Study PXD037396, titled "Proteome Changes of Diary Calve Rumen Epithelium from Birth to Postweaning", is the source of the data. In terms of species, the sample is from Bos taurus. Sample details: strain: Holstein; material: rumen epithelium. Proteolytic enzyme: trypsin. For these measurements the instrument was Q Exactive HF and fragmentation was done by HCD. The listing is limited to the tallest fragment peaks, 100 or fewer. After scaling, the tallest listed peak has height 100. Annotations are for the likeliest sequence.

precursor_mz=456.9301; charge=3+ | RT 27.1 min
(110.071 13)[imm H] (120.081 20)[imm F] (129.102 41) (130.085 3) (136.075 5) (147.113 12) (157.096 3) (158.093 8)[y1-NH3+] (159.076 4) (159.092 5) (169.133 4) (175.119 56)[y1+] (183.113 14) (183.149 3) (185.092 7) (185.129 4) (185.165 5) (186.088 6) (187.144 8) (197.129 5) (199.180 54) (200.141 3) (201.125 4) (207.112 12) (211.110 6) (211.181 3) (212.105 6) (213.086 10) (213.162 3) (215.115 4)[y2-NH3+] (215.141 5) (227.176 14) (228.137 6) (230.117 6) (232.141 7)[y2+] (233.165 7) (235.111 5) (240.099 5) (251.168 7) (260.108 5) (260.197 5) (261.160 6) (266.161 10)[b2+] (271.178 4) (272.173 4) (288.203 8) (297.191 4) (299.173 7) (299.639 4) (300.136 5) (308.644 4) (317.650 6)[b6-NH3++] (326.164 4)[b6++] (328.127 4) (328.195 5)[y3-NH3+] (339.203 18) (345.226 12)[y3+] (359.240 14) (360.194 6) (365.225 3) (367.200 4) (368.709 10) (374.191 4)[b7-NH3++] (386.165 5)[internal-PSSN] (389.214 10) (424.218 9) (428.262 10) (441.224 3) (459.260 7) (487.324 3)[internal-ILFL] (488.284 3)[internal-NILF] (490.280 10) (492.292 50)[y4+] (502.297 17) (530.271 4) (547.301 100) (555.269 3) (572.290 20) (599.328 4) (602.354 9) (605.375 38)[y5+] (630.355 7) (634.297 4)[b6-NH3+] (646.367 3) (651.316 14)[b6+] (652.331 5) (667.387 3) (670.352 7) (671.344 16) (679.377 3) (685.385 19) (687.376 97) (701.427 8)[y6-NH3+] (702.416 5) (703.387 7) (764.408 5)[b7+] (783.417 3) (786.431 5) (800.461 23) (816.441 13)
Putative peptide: HKPSSNILFLGR
Posterior probability: 0.98
Modified residues: none; Molecular formula: C62H101N19O16; Monoisotopic mass: 1367.7674 Da; Precursor error: +0.8 ppm; Backbone bonds with an ion: 7 of 11; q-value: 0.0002; Neutral mass: 1367.768 Da; Residues the ladder does not order: H1-K2, P3-N6